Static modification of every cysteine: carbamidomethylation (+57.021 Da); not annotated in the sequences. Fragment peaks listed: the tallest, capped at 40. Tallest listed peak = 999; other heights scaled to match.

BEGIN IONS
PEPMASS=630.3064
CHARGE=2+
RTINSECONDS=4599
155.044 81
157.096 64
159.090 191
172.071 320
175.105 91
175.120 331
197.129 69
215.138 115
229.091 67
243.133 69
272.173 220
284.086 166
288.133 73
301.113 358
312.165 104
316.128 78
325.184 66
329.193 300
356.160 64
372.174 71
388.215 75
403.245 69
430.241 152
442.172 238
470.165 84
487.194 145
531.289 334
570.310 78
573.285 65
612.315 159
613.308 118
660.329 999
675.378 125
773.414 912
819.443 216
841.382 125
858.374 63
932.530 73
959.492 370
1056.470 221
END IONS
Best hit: GNEWIETTPGR
Match probability: 0.99
Other candidates: none close
Chemical formula: C54H82N16O19
Monoisotopic mass: 1258.5942 Da
Mass error: +3.2 ppm
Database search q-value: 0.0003
Protein's organism: Aquifex aeolicus
Measured neutral mass: 1258.598 Da
Cleavage: one end was not made by the enzyme
Order not shown by the fragments: G1-N2, P9-G10
Labelled peaks: b(2)-NH3 (155.04), imm W (159.09), b(2) (172.07), y(1) (175.12), internal-IE-CO (215.14), internal-IE (243.13), b(3)-NH3 (284.09), internal-EW-CO (288.13), b(3) (301.11), y(3)-NH3 (312.17), internal-EW (316.13), y(3) (329.19), y(4) (430.24), b(4)-NH3 (470.17), b(4) (487.19), y(5) (531.29), y(6) (660.33), y(7) (773.41), y(8) (959.49)

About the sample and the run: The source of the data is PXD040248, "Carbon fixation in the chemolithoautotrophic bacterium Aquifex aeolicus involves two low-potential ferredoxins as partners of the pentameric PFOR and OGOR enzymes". The sample was sourced from Aquifex aeolicus. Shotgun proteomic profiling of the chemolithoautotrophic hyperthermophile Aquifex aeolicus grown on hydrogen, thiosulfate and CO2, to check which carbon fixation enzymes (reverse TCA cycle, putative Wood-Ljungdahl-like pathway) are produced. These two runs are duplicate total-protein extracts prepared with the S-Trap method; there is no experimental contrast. Sample details: strain: VF5; material: cells; medium: SME mineral medium with thiosulfate under H2/CO2; time: late exponential phase; extract: total protein extract (5% SDS), S-Trap digestion. Cleaved with trypsin. MS instrument: Q Exactive | fragmentation: HCD.